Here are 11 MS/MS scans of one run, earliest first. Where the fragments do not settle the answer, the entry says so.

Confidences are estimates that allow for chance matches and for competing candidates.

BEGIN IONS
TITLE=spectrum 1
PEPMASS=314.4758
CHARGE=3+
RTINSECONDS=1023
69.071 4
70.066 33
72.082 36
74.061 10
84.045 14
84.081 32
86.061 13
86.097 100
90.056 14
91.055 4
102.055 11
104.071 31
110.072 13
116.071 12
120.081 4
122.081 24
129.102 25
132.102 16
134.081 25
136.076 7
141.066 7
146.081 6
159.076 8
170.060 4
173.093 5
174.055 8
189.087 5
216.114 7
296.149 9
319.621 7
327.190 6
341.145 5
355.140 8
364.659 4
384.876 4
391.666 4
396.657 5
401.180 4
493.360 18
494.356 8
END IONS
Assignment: SEHHM[Oxidation]ATL
Conf.: 0.90
Close rivals: n/a
Mods: oxidation on M5; Calculated mass: 940.4073 Da; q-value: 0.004
Annotation: 74.061: T immonium, 84.045: E-H2O immonium, 86.097: L/I immonium, 102.055: E immonium, 110.072: H immonium, 132.102: y1+, 189.087: a2+, 319.621: b5++, 355.140: b6++, 396.657: b7-H2O++

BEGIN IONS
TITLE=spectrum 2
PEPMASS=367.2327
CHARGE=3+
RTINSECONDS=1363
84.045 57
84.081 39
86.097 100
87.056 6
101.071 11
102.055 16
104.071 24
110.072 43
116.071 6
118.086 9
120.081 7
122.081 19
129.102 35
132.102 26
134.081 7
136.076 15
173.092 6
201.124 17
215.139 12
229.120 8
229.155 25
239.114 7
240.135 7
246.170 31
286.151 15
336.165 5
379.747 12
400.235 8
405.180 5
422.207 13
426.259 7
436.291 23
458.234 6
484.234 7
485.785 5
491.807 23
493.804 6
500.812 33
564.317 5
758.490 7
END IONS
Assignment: VEINKKGKAL
Conf.: 0.90
Close rivals: n/a
Mods: none; Calculated mass: 1098.6761 Da; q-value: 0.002
Annotation: 84.045: E-H2O immonium, 84.081: K-NH3 immonium, 86.097: L/I immonium, 87.056: N immonium, 102.055: E immonium, 132.102: y1+, 201.124: a2+, 229.120: b2+, 379.747: y7++, 436.291: y8++, 491.807: y9-H2O++, 500.812: y9++, 758.490: y7+

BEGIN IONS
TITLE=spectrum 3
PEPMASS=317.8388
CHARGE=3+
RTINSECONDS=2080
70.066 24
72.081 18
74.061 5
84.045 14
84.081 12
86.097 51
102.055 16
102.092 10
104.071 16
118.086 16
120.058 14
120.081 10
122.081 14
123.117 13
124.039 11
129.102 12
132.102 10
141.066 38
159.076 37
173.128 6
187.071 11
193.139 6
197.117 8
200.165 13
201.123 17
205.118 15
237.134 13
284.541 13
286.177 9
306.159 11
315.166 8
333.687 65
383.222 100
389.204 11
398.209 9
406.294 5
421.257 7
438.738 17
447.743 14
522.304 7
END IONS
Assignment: GESRTFRV
Conf.: 0.98
Close rivals: n/a
Mods: none; Calculated mass: 950.4934 Da; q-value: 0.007
Annotation: 72.081: V immonium, 74.061: T immonium, 84.045: E-H2O immonium, 102.055: E immonium, 118.086: y1+, 120.081: F immonium, 159.076: a2+, 187.071: b2+, 383.222: y6++, 421.257: y3+, 438.738: y7-H2O++, 447.743: y7++, 522.304: y4+

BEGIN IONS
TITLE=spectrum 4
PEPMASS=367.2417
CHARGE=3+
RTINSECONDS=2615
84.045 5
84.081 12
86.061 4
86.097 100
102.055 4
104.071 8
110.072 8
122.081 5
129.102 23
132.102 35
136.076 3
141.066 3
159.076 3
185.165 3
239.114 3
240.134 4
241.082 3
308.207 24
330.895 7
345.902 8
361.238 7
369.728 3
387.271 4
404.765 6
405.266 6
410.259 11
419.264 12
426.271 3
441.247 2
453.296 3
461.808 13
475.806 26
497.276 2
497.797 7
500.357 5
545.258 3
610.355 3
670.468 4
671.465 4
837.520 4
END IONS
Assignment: EEKKIKVIL
Conf.: 0.60
Close rivals: n/a
Annotation: 84.045: E-H2O immonium, 84.081: K-NH3 immonium, 86.097: L/I immonium, 102.055: a1+, 132.102: y1+, 241.082: b2-H2O+, 361.238: precursor-H2O+++, 369.728: b6-H2O++, 419.264: b7-H2O++, 475.806: b8-H2O++, 497.276: b4-H2O+, 610.355: b5-H2O+, 837.520: b7-H2O+

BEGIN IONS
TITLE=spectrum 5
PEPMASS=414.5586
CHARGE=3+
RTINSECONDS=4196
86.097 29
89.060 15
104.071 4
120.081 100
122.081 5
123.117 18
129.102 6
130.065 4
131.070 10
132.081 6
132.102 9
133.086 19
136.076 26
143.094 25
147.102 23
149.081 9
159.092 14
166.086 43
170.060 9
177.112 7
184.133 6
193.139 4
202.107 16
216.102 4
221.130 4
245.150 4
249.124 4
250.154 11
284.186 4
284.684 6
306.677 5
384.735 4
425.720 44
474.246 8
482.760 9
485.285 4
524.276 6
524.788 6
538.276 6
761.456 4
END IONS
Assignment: WEKKVIEYF
Conf.: 0.60
Close rivals: n/a
Annotation: 86.097: L/I immonium, 120.081: F immonium, 136.076: Y immonium, 159.092: W immonium, 166.086: y1+

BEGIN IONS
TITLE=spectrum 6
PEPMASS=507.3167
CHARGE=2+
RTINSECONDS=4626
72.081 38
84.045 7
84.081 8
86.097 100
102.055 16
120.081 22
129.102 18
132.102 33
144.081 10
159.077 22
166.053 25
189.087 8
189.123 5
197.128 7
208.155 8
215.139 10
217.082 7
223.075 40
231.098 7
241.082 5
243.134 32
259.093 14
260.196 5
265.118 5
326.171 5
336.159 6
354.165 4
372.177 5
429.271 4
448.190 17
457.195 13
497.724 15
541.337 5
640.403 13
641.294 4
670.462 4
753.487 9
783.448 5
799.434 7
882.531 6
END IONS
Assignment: LEKAVVLEL
Conf.: 0.85
Close rivals: LITNVVIEL (prob. 0.10)
Another sequence also explains some of the peaks.
Mods: none; Calculated mass: 1012.6168 Da; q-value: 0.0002
Annotation for the first candidate: 72.081: V immonium, 84.045: E-H2O immonium, 84.081: K-NH3 immonium, 86.097: L/I immonium, 102.055: E immonium, 132.102: y1+, 215.139: a2+, 243.134: b2+, 541.337: b5+, 640.403: b6+, 753.487: b7+, 882.531: b8+

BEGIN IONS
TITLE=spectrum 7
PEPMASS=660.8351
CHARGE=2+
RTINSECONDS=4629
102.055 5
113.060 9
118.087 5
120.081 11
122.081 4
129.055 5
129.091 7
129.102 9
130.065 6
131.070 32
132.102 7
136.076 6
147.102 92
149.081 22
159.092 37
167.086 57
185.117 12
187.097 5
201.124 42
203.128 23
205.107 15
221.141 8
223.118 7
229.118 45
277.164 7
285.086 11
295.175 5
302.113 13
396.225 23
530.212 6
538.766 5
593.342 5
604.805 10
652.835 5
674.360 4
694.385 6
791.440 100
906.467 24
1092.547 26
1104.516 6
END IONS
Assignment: VEWDPTGRYVV
Conf.: 0.99
Close rivals: n/a
Mods: none; Calculated mass: 1319.6510 Da; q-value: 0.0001
Annotation: 102.055: E immonium, 118.087: y1+, 136.076: Y immonium, 159.092: W immonium, 201.124: a2+, 229.118: b2+, 302.113: int(WD), 396.225: y7++, 593.342: y5+, 674.360: int(PTGRYV), 694.385: y6+, 791.440: y7+, 906.467: y8+, 1092.547: y9+, 1104.516: b9+

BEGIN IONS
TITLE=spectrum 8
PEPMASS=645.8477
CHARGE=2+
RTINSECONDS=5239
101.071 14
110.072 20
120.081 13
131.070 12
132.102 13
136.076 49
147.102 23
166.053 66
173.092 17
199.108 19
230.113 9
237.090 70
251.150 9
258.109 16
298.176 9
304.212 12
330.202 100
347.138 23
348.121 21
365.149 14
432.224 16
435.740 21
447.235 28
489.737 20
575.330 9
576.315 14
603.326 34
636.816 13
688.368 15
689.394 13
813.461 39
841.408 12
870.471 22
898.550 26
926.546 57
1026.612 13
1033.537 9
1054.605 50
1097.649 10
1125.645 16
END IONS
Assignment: GERLFPLIQAM[Oxidation]
Conf.: 0.99
Close rivals: n/a
Mods: oxidation on M11; Calculated mass: 1289.6802 Da; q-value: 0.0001
Annotation: 101.071: Q immonium, 120.081: F immonium, 166.053: y1+, 173.092: y2-CH4SO+, 237.090: y2+, 347.138: y3-H2O+, 348.121: y3-NH3+, 365.149: y3+, 575.330: a5+, 603.326: b5+, 688.368: y6+, 813.461: b7+, 898.550: a8+, 926.546: b8+, 1026.612: a9+, 1054.605: b9+, 1097.649: a10+, 1125.645: b10+

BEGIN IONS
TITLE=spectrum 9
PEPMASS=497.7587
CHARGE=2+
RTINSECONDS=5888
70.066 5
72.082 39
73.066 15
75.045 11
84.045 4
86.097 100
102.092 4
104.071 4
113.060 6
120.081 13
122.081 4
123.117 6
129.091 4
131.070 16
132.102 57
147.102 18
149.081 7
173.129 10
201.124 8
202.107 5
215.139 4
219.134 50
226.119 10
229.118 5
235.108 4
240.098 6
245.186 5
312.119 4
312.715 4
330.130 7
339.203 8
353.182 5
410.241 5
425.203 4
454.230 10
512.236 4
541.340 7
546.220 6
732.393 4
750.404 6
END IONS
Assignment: EEALSFVSL
Conf.: 0.90
Close rivals: n/a
Mods: none; Calculated mass: 993.5019 Da; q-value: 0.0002
Annotation: 72.082: V immonium, 84.045: E-H2O immonium, 86.097: L/I immonium, 120.081: F immonium, 132.102: y1+, 201.124: y2-H2O+, 219.134: y2+, 235.108: int(SF), 312.119: b3-H2O+, 330.130: b3+, 425.203: b4-H2O+, 512.236: b5-H2O+

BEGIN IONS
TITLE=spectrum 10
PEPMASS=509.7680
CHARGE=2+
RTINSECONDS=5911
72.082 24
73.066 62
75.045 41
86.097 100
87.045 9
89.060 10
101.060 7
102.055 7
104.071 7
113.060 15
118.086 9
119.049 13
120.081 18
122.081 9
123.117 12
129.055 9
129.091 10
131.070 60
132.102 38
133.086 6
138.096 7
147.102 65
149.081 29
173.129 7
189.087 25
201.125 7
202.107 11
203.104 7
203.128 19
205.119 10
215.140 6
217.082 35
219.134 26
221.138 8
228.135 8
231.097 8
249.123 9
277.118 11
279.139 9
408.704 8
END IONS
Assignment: FELGPPVM[Oxidation]L
Conf.: 0.90
Close rivals: n/a
Mods: oxidation on M8; Calculated mass: 1017.5205 Da; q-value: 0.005
Annotation: 72.082: V immonium, 86.097: L/I immonium, 102.055: E immonium, 120.081: F immonium, 132.102: y1+, 215.140: y2-CH4SO+, 249.123: a2+, 277.118: b2+, 279.139: y2+

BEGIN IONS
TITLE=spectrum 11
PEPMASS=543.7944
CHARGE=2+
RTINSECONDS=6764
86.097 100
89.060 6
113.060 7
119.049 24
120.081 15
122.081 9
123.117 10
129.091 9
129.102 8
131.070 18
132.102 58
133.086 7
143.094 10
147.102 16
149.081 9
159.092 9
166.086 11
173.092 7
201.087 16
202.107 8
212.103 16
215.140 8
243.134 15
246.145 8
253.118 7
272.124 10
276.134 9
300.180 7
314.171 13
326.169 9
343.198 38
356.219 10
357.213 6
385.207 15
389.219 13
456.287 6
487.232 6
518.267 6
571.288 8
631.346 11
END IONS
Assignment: AELAWIDGVL
Conf.: 0.99
Close rivals: n/a
Mods: none; Calculated mass: 1085.5757 Da; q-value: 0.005
Annotation: 86.097: L/I immonium, 132.102: y1+, 159.092: W immonium, 173.092: a2+, 201.087: b2+, 272.124: int(DGV), 314.171: b3+, 357.213: a4+, 385.207: b4+, 571.288: b5+

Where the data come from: Biological source: Homo sapiens. Conditions of this sample: strain: HMy2.C1R transfected with HLA-B*40:02; material: B lymphoblastoid cells; extract: HLA class I-bound peptides (W6/32 immunoaffinity, acid elution). The workflow contained no protease digestion step. Acquisition: HCD on Q Exactive.